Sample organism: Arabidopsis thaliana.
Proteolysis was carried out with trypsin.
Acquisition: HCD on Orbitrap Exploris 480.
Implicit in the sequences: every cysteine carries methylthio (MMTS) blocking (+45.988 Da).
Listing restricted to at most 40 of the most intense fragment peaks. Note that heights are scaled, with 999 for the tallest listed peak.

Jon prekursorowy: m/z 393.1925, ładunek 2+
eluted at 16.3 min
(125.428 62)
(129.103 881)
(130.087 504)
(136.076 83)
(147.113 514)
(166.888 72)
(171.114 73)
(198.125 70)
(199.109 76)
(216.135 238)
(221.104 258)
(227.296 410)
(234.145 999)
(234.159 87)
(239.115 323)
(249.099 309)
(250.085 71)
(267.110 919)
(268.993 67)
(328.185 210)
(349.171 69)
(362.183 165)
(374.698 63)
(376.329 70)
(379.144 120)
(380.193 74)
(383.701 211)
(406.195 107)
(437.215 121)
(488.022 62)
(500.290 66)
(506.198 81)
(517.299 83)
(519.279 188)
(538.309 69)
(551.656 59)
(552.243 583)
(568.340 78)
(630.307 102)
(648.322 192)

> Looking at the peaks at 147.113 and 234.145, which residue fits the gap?
The interval measures 87.032 and matches serine (S), residue mass 87.032.

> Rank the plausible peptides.
  HELGDSK - 99%

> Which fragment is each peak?
| m/z | ion |
|---|---|
| 147.113 | y1 |
| 234.145 | y2 |
| 349.171 | y3 |
| 406.195 | y4 |
| 519.279 | y5 |
| 648.322 | y6 |
| 267.110 | b2 |
| 380.193 | b3 |
| 437.215 | b4 |
| 552.243 | b5 |
| 129.103 | y1-18 |
| 130.087 | y1-17 |
| 216.135 | y2-18 |
| 630.307 | y6-18 |
| 249.099 | b2-18 |
| 362.183 | b3-18 |
| 239.115 | a2 |
| 171.114 | int. LG |

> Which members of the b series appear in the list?
b2, b3, b4 and b5.

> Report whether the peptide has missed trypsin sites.
No missed sites.

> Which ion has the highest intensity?
The ion y2 accounts for m/z 234.145: the last 2 residues (SK), charge 1+.

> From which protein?
Membrane protein of ER body-like protein (MEBL, Q8LPT3), residues 237 to 243 (shared; other genes: 4).